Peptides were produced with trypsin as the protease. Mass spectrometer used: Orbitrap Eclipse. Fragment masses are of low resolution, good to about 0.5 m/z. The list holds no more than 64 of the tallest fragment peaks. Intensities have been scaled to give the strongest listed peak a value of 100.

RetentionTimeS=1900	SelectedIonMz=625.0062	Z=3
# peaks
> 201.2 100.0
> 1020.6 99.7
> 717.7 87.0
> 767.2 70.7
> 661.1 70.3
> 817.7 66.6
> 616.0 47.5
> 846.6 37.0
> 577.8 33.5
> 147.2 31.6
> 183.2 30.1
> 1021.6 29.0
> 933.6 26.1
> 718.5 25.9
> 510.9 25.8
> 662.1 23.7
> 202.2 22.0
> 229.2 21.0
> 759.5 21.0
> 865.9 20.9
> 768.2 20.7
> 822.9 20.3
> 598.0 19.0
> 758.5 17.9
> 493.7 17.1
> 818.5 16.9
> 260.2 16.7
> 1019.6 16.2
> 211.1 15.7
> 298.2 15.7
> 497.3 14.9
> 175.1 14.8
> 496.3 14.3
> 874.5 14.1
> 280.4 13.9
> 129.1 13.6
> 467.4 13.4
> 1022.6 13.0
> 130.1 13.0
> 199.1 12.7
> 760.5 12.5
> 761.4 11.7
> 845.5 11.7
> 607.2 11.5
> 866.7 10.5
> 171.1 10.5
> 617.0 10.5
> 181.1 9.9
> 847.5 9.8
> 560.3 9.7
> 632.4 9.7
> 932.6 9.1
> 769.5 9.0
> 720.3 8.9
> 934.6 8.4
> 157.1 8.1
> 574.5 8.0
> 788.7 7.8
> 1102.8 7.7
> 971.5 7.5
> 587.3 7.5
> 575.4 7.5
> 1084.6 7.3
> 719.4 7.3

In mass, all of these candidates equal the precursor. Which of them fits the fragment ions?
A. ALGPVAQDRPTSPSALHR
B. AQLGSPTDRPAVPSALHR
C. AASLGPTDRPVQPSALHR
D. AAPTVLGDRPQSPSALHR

D - AAPTVLGDRPQSPSALHR. Series b and y, matched ions: 5 for A, 2 for B, 6 for C and 9 for D.

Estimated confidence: very high
Fragment assignments: 175.1 -> y1, 496.3 -> y4, 577.8 -> y16+++, 632.4 -> y11++, 661.1 -> y12++, 717.7 -> y13++, 767.2 -> y14++, 817.7 -> y15++, 865.9 -> y16++